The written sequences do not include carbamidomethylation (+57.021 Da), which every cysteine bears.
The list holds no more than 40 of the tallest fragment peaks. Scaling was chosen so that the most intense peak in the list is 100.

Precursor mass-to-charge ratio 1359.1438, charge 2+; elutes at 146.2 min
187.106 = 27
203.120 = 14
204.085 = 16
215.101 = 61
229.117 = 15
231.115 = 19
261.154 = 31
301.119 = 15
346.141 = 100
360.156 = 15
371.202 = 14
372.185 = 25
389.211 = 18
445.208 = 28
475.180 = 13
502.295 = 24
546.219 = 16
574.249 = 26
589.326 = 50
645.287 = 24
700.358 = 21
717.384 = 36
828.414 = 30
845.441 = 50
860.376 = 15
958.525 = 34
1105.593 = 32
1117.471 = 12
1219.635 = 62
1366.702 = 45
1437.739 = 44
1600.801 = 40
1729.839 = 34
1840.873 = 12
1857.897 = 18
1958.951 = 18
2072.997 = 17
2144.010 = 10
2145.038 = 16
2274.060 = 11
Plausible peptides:
1. DVMVEANTQEYAFNFLQQSLQNK 0.99
Chemical formula: C119H181N31O40S
Mass error: -2.7 ppm
Bonds covered: 20 of 22
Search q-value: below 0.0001
Source protein: Myosin tail domain-containing protein (LOC115593208, A0A671VLB5)
Species: Sparus aurata
Observed mass: 2716.273 Da
Peak annotations: 187.106 (a2); 203.120 (int VM-CO); 215.101 (b2); 229.117 (int VE); 231.115 (int VM); 261.154 (y2); 346.141 (b3); 360.156 (int MVE); 371.202 (y3-H2O); 372.185 (y3-NH3); 389.211 (y3); 445.208 (b4); 502.295 (y4); 574.249 (b5); 589.326 (y5); 645.287 (b6); 700.358 (y6-NH3); 717.384 (y6); 828.414 (y7-NH3); 845.441 (y7); 860.376 (b8); 958.525 (y8); 1105.593 (y9); 1117.471 (b10); 1219.635 (y10); 1366.702 (y11); 1437.739 (y12); 1600.801 (y13); 1729.839 (y14); 1840.873 (y15-NH3); 1857.897 (y15); 1958.951 (y16); 2072.997 (y17); 2144.010 (y18)

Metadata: Species: Sparus aurata. Experimental condition: material: skin mucus; treatment: hypoxia. Proteins were digested with trypsin. Spectra were acquired on Q Exactive.